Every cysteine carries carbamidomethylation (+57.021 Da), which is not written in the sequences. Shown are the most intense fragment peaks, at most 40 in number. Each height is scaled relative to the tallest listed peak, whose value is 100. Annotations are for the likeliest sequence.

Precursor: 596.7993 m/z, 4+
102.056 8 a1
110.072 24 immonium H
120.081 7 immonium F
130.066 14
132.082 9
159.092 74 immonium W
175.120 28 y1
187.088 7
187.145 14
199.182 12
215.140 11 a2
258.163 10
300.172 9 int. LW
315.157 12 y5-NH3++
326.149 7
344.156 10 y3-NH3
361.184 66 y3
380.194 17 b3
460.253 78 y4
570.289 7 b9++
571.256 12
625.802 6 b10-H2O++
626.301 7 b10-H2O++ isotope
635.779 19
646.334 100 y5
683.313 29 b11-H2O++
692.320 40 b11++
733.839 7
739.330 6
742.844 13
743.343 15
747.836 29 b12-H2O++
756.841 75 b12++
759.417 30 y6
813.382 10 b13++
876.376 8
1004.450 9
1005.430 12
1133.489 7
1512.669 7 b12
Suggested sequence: EIHQFNRDVEDEILWVGER (very strong)
Mods: none | Chemical formula: C105H158N30O34 | Monoisotopic mass: 2383.1557 Da | Precursor error: +5.2 ppm | Share of listed intensity explained: 79% | Backbone bonds with an ion: 9 of 18 | Observed mass: 2383.168 Da

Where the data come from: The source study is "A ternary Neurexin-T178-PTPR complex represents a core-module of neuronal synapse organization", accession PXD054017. Species in the dataset: Mus musculus and Rattus norvegicus. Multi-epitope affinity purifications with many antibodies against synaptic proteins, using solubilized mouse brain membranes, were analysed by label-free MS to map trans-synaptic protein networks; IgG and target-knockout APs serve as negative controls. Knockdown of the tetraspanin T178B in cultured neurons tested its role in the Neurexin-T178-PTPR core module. Protein digestion was performed with trypsin. Fragmentation: HCD.